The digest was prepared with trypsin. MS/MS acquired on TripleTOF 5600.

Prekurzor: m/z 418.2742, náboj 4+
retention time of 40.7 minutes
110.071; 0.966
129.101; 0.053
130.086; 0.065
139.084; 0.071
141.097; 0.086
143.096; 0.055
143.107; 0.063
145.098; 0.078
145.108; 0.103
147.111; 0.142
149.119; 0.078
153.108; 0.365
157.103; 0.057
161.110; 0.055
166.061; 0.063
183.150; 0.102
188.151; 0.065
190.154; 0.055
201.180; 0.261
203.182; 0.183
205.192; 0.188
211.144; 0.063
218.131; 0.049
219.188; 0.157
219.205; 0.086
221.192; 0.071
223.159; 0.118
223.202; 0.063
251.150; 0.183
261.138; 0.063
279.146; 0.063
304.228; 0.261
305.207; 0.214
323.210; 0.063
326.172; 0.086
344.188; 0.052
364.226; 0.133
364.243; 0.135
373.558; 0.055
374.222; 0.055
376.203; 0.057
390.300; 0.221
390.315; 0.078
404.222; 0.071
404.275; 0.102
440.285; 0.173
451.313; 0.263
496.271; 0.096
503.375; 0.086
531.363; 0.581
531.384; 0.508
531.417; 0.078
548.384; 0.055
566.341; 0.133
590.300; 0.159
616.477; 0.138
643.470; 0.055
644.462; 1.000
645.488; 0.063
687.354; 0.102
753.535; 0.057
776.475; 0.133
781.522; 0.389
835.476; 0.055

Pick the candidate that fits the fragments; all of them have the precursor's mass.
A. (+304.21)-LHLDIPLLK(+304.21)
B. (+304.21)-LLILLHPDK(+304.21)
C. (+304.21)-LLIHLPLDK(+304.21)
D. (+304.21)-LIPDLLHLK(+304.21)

C; (+304.21)-LLIHLPLDK(+304.21). How many b and y ions does each candidate match? 1 for A, 4 for B, 6 for C and 2 for D.

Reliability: 99%
Fragment assignments:
ion	m/z
immonium H	110.07
internal PLD	326.17
a1	390.30
y1	451.31
a2	503.38
b2	531.38
y2	566.34
a3	616.48
b3	644.46
y4	776.48
b4	781.52